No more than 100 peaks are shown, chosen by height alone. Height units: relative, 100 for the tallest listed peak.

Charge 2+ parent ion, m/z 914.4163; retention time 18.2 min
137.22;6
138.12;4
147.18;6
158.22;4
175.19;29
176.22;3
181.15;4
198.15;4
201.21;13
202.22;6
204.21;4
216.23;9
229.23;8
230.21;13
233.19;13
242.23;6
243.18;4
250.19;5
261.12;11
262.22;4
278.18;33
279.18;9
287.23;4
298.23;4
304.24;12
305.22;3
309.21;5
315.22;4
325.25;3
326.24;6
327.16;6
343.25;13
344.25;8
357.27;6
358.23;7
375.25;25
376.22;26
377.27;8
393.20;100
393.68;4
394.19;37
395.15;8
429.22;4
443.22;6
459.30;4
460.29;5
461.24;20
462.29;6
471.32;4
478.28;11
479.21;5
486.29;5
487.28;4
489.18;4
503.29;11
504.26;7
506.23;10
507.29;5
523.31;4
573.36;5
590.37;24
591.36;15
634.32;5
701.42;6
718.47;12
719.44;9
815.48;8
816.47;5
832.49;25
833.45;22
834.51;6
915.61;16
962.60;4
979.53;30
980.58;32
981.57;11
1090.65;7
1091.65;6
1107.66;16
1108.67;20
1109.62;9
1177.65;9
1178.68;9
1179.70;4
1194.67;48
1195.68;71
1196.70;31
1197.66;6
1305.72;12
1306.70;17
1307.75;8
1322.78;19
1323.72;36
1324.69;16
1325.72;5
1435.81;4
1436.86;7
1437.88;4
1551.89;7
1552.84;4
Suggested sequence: YNDLQSQFNQSQAER (confident)
Monoisotopic mass: 1826.8184 Da | Precursor error: -0.2 ppm | Explained intensity: 44% | Cleavages seen: 11 of 14 | Protein match: Lamin-C isoform X1 (LOC413222, A0A7M7IPV2) | Protein's organism: Apis mellifera | Order not shown by the fragments: Y1-N2, N9-Q10, Q12-A13
Fragment matches: 393.20 b3, 1194.67 y10, 278.18 b2, 979.53 y8, 175.19 y1, 376.22 b3-NH3, 832.49 y7, 375.25 y3 or b3-H2O, 590.37 y5, 1322.78 y11, 1107.66 y9, 1305.72 y11-NH3, 718.47 y6 or y12++, 304.24 y2, 503.29 y4, 261.12 b2-NH3, 478.28 a4, 506.23 b4, 1177.65 y10-NH3, 377.27 b3-NH3 isotope, 815.48 y7-NH3, 358.23 y3-NH3, 1090.65 y9-NH3, 357.27 y3-H2O, 701.42 y6-NH3, 250.19 a2, 486.29 y4-NH3, 634.32 b5, 573.36 y5-NH3, 489.18 b4-NH3, 287.23 y2-NH3, 158.22 y1-NH3

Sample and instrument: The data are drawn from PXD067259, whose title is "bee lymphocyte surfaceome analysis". The sample was obtained from Apis mellifera. Experimental condition: material: hemocytes; extract: cell-surface tryptic shaving peptides. The sample was digested using trypsin. Instrument: Orbitrap Exploris 240, HCD. Fragment masses are of low resolution, good to about 0.5 m/z.